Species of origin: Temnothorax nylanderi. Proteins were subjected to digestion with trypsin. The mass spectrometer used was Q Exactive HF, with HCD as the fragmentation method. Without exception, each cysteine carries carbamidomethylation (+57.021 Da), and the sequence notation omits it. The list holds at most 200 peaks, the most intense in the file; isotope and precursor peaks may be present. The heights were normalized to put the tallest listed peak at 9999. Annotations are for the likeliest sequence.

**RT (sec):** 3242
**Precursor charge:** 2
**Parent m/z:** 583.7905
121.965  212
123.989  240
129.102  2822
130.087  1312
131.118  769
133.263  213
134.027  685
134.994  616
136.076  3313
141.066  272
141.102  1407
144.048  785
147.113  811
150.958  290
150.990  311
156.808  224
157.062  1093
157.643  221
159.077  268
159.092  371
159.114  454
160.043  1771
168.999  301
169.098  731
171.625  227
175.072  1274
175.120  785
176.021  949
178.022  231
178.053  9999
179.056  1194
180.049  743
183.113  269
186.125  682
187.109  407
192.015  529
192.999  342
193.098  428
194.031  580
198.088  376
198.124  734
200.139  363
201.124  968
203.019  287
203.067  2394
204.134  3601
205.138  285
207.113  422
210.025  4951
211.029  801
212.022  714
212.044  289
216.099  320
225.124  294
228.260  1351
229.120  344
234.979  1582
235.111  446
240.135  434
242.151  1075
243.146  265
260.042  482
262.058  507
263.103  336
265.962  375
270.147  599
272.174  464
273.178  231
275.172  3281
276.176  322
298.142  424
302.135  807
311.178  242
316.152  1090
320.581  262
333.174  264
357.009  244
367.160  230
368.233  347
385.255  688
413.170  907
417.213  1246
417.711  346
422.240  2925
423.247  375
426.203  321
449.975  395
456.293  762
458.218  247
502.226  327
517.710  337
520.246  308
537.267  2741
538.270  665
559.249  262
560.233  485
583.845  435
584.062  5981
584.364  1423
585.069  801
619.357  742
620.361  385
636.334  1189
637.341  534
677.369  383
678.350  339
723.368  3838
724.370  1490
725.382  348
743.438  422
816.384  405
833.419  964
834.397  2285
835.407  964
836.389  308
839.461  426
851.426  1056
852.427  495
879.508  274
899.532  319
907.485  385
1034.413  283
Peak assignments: none made
Peptide matches: no reliable match